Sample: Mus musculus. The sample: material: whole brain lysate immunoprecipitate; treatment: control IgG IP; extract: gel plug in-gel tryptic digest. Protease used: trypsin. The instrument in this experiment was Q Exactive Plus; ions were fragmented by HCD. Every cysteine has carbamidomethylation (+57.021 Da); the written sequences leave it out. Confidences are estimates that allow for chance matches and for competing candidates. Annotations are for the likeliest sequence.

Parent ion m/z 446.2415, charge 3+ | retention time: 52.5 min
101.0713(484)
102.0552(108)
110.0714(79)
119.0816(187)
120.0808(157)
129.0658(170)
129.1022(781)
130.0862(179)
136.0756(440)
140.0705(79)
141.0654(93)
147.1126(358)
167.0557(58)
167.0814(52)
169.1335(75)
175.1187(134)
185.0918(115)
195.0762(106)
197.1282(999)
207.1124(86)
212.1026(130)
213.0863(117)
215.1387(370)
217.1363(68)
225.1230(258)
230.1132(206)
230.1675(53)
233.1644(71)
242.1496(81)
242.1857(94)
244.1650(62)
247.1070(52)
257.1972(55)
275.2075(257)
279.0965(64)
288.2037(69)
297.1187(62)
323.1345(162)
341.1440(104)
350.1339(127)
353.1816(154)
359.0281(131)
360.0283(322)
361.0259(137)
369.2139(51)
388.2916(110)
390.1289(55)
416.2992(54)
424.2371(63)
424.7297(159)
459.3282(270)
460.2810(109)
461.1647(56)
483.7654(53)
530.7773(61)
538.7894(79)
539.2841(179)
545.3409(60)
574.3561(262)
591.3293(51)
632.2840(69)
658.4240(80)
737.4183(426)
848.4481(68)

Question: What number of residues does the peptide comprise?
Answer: Residues: 11.

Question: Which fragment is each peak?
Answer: Imm-Q = 101.0713 | a1 = 102.0552 | y1-H2O = 129.1022 | y1-NH3 = 130.0862 | Imm-Y = 136.0756 | y1 = 147.1126 | a2 = 215.1387 | b2-H2O = 225.1230 | y4++ = 230.1675 | y2-H2O = 257.1972 | y2 = 275.2075 | internal-YDA = 350.1339 | b3-H2O = 353.1816 | y6++ = 369.2139 | y3 = 388.2916 | y7-H2O++ = 424.2371 | y7-NH3++ = 424.7297 | y4 = 459.3282 | y8++ = 483.7654 | y9-H2O++ = 538.7894 | y9-NH3++ = 539.2841 | y5 = 574.3561 | y6 = 737.4183 | y7-NH3 = 848.4481

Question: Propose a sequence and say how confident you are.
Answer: ELQTQYDALKK
Confidence: very high, 99%

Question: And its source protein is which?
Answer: Unconventional myosin-XVIIIa (Myo18a, Q9JMH9), residues 1324 to 1334.

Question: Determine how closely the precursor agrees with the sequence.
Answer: The m/z calculates to 446.2418, so the error is -0.6 ppm.

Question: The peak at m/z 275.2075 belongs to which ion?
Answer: m/z 275.2075 is due to y2, that is, the last 2 residues (KK), charge 1+.